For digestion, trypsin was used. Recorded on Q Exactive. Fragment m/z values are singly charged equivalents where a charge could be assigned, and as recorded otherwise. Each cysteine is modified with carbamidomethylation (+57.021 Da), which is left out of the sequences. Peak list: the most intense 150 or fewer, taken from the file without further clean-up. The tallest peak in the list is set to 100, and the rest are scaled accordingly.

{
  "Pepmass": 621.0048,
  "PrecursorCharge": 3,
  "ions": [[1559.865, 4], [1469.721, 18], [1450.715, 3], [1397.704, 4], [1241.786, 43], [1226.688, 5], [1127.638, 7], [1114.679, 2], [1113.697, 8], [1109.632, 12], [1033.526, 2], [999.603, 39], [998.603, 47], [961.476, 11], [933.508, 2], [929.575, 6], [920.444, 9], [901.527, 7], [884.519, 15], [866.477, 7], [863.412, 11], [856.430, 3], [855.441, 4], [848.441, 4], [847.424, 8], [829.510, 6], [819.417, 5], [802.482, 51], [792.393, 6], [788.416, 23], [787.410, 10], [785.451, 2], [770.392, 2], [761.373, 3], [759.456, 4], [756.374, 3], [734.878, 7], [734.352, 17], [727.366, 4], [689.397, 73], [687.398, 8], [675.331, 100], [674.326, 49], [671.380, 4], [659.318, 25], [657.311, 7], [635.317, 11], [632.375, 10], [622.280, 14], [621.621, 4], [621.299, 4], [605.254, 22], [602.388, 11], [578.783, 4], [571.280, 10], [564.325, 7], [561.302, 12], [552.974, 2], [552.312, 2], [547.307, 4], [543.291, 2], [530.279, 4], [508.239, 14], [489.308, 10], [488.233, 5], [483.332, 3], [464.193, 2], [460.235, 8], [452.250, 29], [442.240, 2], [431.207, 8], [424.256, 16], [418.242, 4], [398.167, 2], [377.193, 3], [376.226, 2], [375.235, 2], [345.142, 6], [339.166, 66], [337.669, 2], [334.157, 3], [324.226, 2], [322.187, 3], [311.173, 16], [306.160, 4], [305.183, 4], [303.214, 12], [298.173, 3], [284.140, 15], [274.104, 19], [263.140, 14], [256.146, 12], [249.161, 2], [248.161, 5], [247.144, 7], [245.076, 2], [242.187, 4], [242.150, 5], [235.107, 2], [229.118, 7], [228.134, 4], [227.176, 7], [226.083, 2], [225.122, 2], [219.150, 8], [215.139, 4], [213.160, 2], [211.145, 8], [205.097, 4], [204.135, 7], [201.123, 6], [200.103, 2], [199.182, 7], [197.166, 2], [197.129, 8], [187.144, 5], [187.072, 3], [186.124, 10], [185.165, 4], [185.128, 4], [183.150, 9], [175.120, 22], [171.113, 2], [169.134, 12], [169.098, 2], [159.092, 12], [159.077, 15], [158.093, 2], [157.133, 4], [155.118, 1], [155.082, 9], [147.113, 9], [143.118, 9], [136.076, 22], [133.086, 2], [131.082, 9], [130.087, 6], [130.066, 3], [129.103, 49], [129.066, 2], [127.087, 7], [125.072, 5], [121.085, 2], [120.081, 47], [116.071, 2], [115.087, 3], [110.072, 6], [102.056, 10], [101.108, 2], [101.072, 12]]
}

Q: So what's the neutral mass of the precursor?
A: Neutral mass: 1859.993 Da; formula: (m/z − 1.00728) × 3.

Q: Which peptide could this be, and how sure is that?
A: FGPWFVEPVIGTIDRK, 99%

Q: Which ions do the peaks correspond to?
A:
ion	m/z
K immonium	101.108
E immonium	102.056
F immonium	120.081
F immonium isotope	121.085
y1-H2O	129.103
y1-NH3	130.087
y1	147.113
W immonium	159.092
b2	205.097
b3-H2O	284.140
y2	303.214
y3	418.242
internal PWF	431.207
a4	460.235
b4	488.233
internal PWFV	530.279
y14+++	552.974
y10++	564.325
y5	632.375
internal PWFVE	659.318
y6-H2O	671.380
y12++	687.398
y6	689.397
internal PWFVEP	756.374
y7-NH3	785.451
y7	802.482
b7	863.412
y8-NH3	884.519
y9	998.603
y9 isotope	999.603
y10-H2O	1109.632
y10	1127.638
y13	1559.865